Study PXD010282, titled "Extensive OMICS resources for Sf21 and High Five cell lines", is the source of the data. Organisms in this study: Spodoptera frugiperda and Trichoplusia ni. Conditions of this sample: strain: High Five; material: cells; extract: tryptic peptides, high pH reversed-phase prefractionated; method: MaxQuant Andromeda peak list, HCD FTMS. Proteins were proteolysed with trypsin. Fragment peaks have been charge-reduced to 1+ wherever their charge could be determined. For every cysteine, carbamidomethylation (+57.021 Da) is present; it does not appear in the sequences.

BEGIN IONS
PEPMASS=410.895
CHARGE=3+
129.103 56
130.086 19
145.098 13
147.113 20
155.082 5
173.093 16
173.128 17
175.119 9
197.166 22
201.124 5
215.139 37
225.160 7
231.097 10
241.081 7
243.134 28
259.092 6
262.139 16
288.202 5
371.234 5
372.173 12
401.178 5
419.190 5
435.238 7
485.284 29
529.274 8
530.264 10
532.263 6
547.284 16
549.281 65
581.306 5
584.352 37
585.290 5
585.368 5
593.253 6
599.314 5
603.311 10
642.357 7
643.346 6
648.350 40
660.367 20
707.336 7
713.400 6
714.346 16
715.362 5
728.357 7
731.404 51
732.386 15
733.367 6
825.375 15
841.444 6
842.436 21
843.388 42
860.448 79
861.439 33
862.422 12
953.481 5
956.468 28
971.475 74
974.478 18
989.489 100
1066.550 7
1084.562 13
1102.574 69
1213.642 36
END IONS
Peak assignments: 147.113 = y1 +K | 262.139 = y2 +D | 547.284 = y4 +RE | 660.367 = y5 +L | 731.404 = y6 +A | 860.448 = y7 +E | 989.489 = y8 +E | 1102.574 = y9 +L | 1084.562 = b9 | 129.103 = y1-H2O | 130.086 = y1-NH3 | 529.274 = y4-H2O | 642.357 = y5-H2O | 643.346 = y5-NH3 | 713.400 = y6-H2O | 842.436 = y7-H2O | 971.475 = y8-H2O | 225.160 = b2-NH3 | 1066.550 = b9-H2O | 215.139 = int(LE-CO) | 231.097 = int(EE-CO) | 241.081 = int(EE-H2O) | 243.134 = int(LE) | 259.092 = int(EE) | 401.178 = int(RED)
Ranking:
  KLEEALREDK	99%
Modified residues: none | Chemical formula: C52H91N15O19 | Calculated monoisotopic mass: 1229.6616 Da | Protein's organism: Trichoplusia ni | Measured neutral mass: 1229.663 Da | Residues the ladder does not order: R7-E8